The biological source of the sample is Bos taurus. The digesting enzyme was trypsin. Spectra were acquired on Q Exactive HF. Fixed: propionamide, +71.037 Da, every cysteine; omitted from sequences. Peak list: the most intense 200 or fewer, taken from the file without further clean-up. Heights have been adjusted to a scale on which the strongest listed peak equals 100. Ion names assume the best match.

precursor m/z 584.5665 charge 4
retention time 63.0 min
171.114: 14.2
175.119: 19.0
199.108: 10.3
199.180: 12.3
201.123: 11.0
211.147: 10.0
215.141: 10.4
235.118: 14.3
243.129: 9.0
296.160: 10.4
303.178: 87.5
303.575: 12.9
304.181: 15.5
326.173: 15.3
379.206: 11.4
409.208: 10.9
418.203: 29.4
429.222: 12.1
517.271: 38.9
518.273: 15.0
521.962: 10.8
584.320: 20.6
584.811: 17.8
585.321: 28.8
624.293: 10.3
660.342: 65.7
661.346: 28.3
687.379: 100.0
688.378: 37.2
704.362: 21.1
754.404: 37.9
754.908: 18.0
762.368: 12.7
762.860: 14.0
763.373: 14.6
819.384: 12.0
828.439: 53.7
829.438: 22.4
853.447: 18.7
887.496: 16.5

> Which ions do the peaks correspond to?
y6 = 687.38 | y2 = 303.18 | b7 = 660.34 | b9 = 828.44 | y4 = 517.27 | y14²⁺ = 754.40 | y6 iso1 = 688.38 | y3 = 418.20 | b7 iso1 = 661.35 | b9 iso1 = 829.44 | y1 = 175.12 | b18²⁺ = 853.45 | y14²⁺ iso1 = 754.91 | y8 = 887.50 | y2 iso1 = 304.18 | internal-PLD = 326.17 | y4 iso1 = 518.27 | b2 = 235.12 | internal-GL = 171.11 | b8²⁺ = 379.21 | internal-TV = 201.12 | internal-PPT = 296.16 | internal-PT = 199.11

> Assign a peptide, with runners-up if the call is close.
PHPLTGGPAPPTPLDTVGLVDQR
Est. probability: 0.99
Also possible: none close

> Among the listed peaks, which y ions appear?
y1, y2, y3, y4, y6, y8 and y14.